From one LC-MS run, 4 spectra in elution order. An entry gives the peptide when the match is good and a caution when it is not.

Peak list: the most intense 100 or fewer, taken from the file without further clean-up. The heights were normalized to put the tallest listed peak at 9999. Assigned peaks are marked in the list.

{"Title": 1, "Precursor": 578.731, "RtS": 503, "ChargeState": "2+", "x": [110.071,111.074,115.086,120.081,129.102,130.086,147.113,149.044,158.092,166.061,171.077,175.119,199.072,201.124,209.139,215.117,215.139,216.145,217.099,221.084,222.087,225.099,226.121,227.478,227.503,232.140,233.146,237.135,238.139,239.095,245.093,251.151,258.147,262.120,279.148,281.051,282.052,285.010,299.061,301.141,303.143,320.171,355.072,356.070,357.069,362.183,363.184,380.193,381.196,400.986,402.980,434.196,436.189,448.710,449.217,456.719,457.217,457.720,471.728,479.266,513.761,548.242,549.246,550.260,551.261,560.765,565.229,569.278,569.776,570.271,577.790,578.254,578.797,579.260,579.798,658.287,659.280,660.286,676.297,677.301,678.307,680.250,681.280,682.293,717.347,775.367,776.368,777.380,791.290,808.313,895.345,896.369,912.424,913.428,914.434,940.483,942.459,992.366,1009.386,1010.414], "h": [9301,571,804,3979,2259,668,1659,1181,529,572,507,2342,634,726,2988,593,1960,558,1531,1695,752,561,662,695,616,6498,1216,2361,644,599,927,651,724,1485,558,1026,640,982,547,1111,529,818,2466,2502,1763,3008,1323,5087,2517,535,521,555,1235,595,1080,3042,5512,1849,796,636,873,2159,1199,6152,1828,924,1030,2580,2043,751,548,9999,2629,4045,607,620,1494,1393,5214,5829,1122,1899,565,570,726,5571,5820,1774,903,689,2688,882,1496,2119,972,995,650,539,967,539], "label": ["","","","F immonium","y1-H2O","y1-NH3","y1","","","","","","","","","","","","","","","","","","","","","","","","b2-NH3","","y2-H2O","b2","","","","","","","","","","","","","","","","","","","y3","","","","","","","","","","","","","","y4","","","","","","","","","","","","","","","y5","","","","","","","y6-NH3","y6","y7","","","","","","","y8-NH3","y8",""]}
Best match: FNSQDEC(cam)EK
Posterior probability: 90%
Alternatives: none found
Backbone bonds with an ion: 7 of 8 | Organism: Bos taurus | Neutral mass: 1155.447 Da

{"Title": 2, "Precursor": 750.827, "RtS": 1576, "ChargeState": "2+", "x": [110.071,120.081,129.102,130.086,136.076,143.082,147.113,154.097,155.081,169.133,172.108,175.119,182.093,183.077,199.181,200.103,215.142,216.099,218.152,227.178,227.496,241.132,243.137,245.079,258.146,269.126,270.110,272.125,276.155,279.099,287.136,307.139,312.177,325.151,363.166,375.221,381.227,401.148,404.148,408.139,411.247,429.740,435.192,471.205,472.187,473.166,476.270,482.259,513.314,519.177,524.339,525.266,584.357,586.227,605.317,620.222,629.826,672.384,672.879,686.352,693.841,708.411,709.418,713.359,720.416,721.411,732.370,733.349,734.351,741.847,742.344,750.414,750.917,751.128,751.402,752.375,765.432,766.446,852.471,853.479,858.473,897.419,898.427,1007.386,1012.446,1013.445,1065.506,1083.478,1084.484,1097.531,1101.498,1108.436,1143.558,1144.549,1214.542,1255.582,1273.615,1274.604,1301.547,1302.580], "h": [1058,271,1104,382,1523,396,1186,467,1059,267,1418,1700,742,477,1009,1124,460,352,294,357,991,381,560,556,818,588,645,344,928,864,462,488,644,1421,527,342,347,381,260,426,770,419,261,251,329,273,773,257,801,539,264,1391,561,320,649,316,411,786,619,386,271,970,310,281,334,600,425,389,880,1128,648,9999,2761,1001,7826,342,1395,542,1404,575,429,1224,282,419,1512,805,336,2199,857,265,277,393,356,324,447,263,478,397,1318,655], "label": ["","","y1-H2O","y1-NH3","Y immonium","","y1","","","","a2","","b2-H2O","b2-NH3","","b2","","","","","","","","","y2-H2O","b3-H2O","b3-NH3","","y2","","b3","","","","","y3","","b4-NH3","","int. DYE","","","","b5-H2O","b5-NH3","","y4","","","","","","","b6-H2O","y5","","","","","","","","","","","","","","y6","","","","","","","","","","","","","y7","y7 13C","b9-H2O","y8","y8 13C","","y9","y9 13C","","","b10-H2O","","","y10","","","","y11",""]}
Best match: QASMADYEETVEK
Posterior probability: 99%
Alternatives: none found
Backbone bonds with an ion: 11 of 12 | Organism: Bos taurus | Neutral mass: 1499.639 Da

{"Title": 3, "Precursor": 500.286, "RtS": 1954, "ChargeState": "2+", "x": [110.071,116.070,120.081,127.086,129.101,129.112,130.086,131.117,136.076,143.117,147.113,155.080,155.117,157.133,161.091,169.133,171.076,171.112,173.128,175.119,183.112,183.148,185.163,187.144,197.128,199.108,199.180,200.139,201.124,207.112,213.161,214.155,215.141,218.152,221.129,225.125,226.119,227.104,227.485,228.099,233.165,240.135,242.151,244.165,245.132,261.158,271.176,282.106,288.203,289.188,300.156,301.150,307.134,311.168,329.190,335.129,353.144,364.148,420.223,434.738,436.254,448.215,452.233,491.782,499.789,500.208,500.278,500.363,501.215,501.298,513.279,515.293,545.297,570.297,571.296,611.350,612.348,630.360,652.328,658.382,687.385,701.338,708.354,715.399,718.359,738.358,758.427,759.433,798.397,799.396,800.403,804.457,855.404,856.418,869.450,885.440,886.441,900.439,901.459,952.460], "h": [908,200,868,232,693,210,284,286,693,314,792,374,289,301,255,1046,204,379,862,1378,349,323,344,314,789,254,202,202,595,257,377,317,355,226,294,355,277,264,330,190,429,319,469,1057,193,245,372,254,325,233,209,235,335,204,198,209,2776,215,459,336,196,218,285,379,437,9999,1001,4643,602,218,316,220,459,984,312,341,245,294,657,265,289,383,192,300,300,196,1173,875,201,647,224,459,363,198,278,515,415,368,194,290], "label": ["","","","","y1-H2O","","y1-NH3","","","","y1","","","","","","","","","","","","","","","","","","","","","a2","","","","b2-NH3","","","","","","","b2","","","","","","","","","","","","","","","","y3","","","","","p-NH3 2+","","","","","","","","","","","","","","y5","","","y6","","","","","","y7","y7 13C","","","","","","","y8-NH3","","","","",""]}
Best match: IQAGPIC(cam)IK
Posterior probability: 90%
Alternatives: none found
Backbone bonds with an ion: 5 of 8 | Neutral mass: 998.557 Da

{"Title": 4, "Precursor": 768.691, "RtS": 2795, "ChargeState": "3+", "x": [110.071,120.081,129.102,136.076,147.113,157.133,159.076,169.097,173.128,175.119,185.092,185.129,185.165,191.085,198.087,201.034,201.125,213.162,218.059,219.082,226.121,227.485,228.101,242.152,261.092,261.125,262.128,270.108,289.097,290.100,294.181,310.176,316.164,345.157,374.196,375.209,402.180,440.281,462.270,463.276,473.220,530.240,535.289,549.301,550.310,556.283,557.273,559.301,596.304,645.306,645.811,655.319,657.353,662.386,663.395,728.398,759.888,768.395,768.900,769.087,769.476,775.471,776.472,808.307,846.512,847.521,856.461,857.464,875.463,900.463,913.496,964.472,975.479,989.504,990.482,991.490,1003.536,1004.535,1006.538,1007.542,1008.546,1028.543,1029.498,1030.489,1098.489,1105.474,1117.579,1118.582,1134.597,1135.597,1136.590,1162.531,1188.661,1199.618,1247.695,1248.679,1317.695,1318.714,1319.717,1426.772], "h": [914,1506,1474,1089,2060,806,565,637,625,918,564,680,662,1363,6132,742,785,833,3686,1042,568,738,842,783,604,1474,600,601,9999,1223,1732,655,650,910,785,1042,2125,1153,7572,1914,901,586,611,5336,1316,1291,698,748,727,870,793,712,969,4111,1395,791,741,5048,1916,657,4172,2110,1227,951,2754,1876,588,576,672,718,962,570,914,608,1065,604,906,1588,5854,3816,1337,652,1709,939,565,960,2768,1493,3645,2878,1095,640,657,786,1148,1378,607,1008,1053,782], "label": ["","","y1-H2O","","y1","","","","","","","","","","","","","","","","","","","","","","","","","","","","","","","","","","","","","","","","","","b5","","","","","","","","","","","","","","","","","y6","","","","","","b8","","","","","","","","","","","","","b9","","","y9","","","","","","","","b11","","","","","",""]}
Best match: LGRDDVLMELGPSIEEDC(cam)QK
Posterior probability: 55%
Alternatives: GTSVDGHSLASSNTDFAFSLYK, 20%
Neutral mass: 2303.051 Da
Probable second peptide in the scan: GC(cam)ALQC(cam)AILSPAFK [z=2] - 218.059 b2, 289.097 b3, 294.181 y2, 402.180 b4, 462.270 y4, 530.240 b5, 549.301 y5, 662.386 y6, 775.471 y7, 846.512 y8, 1006.538 y9, 1134.597 y10, 1318.714 y12

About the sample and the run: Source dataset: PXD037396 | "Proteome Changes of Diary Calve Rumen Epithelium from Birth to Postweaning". Sample source (organism): Bos taurus. The study follows how the rumen epithelium of dairy calves changes in protein make-up from birth to after weaning. Male Holstein calves were sampled at day 0, 30, 60 and 90 of age, five per age. Their rumen epithelium was profiled by label-free shotgun proteomics. Recorded for this sample: strain: Holstein; material: rumen epithelium. Protein cleavage by trypsin. The instrument in this experiment was Q Exactive HF; ions were fragmented by HCD.